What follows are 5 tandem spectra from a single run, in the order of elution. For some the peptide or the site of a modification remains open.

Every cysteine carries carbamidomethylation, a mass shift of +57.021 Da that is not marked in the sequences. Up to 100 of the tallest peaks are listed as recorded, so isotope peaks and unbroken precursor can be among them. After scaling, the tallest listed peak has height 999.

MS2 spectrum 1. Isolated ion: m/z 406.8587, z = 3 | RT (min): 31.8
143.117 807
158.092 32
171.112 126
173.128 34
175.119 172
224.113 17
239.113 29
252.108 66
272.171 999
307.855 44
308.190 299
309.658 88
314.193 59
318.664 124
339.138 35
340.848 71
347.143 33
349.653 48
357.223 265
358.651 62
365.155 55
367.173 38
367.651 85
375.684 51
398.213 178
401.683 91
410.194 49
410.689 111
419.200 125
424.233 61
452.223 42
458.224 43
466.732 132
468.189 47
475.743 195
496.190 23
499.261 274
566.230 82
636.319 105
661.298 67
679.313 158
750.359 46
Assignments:
ion	m/z
a2	143.117
y1-NH3	158.092
b2	171.112
y1	175.119
internal NH-CO	224.113
internal HT	239.113
internal NH	252.108
y2	272.171
y6-H3PO4^2	318.664
internal SNH	339.138
y6-H2O^2	358.651
y6^2	367.651
y7-H3PO4^2	375.684
y4-H3PO4	398.213
y8-H3PO4^2	419.200
internal LSNH	452.223
y8^2	468.189
y9-H3PO4^2	475.743
y4	496.190
y5-H3PO4	499.261
y6-H3PO4	636.319
y7-H3PO4	750.359
Hits:
- GLLSNHTGS(+79.97)PR (prob. 99%)
Modified residues: phosphorylation on S9

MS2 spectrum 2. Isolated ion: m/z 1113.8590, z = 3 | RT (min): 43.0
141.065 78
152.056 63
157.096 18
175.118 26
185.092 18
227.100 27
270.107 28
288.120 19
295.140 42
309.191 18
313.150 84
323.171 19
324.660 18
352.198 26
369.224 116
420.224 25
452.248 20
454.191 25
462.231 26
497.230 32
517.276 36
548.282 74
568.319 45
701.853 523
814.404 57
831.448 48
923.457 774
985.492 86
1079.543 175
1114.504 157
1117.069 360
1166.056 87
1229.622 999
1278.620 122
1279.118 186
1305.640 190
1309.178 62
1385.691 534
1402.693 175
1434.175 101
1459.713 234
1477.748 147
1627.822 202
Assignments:
ion	m/z
b2-H2O	141.065
internal GV	157.096
y1	175.118
internal PS	185.092
internal EP	227.100
b3-H2O	270.107
b3	288.120
internal QPS-H2O	295.140
internal QPS	313.150
internal PQP	323.171
y3-NH3	352.198
y3	369.224
internal PAGPP	420.224
b5-H2O	454.191
y8^2	462.231
internal PSPGGT	497.230
y5	568.319
y13^2	701.853
y16^2	814.404
y8	923.457
y10	1079.543
y22-H3PO4^2	1117.069
y22^2	1166.056
y24-H3PO4^2	1229.622
y24^2	1278.620
y24^2 isotope	1279.118
y12	1305.640
y13	1402.693
y14	1459.713
y30-H3PO4^2	1477.748
Hits:
- GTEPSPGGTPQPSRPVS(+79.97)PAGPPEGVPEEAQPPR (prob. 70%)
- GTEPSPGGTPQPS(+79.97)RPVSPAGPPEGVPEEAQPPR (prob. 15%)
Positional isomers that this scan does not fully resolve.

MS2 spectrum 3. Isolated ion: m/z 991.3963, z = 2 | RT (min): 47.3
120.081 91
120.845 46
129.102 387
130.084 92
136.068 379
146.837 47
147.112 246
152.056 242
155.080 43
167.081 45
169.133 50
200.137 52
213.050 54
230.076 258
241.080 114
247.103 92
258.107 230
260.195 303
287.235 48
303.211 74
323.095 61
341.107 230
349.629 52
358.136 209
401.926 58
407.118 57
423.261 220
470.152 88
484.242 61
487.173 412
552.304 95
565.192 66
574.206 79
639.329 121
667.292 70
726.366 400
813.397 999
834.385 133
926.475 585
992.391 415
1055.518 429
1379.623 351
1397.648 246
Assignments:
ion	m/z
y1-H2O	129.102
y1-NH3	130.084
y1	147.112
b2-NH3	213.050
b2	230.076
internal QE	258.107
y2	260.195
b3-NH3	341.107
b3	358.136
y3	423.261
b4-NH3	470.152
b4	487.173
y4	552.304
b5	574.206
y5	639.329
y6	726.366
y7	813.397
y8	926.475
y9	1055.518
y13-H3PO4	1397.648
Hits:
- DNQESS(+79.97)DAELSSSEYIK (prob. 95%)
Modified residues: phosphorylation on S6

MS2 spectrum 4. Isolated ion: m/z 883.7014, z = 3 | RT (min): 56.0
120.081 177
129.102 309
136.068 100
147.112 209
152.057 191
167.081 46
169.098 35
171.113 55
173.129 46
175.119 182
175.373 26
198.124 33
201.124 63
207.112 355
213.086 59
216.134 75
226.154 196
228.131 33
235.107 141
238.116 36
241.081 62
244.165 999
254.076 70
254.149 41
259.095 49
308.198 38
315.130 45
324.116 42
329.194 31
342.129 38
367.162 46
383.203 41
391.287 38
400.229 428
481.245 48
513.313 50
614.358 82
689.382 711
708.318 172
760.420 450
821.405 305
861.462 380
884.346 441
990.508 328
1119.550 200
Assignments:
ion	m/z
Imm-F	120.081
y1-H2O	129.102
y1	147.112
internal SI-CO	173.129
internal SK-H2O	198.124
internal SI	201.124
a2	207.112
internal SK	216.134
y2-H2O	226.154
b2	235.107
y2	244.165
y7	689.382
b6	708.318
y8	760.420
b7	821.405
y9	861.462
y10	990.508
y11	1119.550
Hits:
- SFSKEELM(+15.99)S(+79.97)S(+79.97)DLEETAGSTSIPK (prob. 90%)
Modified residues: oxidation on M8, phosphorylation on S9 and phosphorylation on S10

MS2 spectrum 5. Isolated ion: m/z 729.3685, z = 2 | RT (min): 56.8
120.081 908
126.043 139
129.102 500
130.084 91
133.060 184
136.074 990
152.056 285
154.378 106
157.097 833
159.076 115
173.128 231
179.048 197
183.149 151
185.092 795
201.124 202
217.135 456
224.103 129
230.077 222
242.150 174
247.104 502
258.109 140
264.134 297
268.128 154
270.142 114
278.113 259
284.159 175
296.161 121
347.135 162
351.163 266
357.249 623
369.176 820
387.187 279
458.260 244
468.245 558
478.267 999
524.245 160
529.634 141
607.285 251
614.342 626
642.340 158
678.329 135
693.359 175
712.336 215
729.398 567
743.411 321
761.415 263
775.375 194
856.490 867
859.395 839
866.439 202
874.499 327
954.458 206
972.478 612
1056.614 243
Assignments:
ion	m/z
Imm-F	120.081
y1-H2O	129.102
y1-NH3	130.084
a2	157.097
internal TV-CO	173.128
b2	185.092
internal TV	201.124
b3-H2O	268.128
y3	357.249
b4-H2O	369.176
b4	387.187
b5-H2O	468.245
y4	524.245
y7-H3PO4	761.415
y7	859.395
y8-H3PO4	874.499
y8	972.478
Hits:
- SPTTVLFTSS(+79.97)PIK (prob. 90%)
Modified residues: phosphorylation on S10

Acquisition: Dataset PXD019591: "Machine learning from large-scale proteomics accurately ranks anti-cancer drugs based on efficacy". Organism: Homo sapiens. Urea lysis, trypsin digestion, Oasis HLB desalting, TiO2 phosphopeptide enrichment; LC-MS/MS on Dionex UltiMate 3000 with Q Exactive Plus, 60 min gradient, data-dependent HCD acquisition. Proteins were digested with trypsin. What were the spectra measured on? Q Exactive Plus.